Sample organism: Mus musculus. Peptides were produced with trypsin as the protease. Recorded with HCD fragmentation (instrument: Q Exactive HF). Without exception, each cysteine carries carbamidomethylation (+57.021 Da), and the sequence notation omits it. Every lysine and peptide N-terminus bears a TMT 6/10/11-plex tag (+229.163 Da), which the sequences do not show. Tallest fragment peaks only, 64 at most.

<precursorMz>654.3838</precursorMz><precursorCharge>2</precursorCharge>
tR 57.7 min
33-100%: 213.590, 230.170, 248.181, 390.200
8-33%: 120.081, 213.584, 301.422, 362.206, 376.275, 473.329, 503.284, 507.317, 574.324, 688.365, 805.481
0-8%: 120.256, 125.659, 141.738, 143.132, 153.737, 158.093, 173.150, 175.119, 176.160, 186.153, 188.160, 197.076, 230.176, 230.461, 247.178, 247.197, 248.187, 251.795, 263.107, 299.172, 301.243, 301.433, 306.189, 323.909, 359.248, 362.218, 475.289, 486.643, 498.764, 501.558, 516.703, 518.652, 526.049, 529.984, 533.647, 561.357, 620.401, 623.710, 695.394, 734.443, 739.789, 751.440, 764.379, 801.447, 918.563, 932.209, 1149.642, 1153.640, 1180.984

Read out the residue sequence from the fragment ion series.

The precursor ion at m/z 654.3838 carries charge 2+, so its neutral mass is 1306.753 Da.

In the y series, reading runs from the C-terminus and begins at water plus a proton (19.018):
y1 376.275: +357.257 = K(+229.16)
y2 507.317: +131.042 = M
y3 620.401: +113.084 = L/I
y4 734.443: +114.042 = N
y5 805.481: +71.038 = A
y6 918.563: +113.082 = L/I
Last y ion to MH+: 389.20 = C(+57.02) with the terminal +229.16

b series, N-terminal residue first, counted from a proton (1.007):
b1 390.200: +389.193 = C(+57.02) with the terminal +229.16
b2 503.284: +113.084 = L/I
b3 574.324: +71.040 = A
b4 688.365: +114.041 = N
b5 801.447: +113.082 = L/I
From the final b ion to the whole peptide (MH+ minus water): 488.30 = a gap consistent with K(+229.16) + M

Answer: the peptide is CIANIMK, with calculated mass 1306.751 Da. The masses do not tell L from I, so that choice is not read from the ladders.

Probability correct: 99%
Peaks accounted for:
- intact tag, 230.170
- internal IAN, 299.172
- y1-NH3+, 359.248
- a1+, 362.206
- y1+, 376.275
- b1+, 390.200
- a2+, 475.289
- b2+, 503.284
- y2+, 507.317
- b3+, 574.324
- y3+, 620.401
- b4+, 688.365
- y4+, 734.443
- b5+, 801.447
- y5+, 805.481
- y6+, 918.563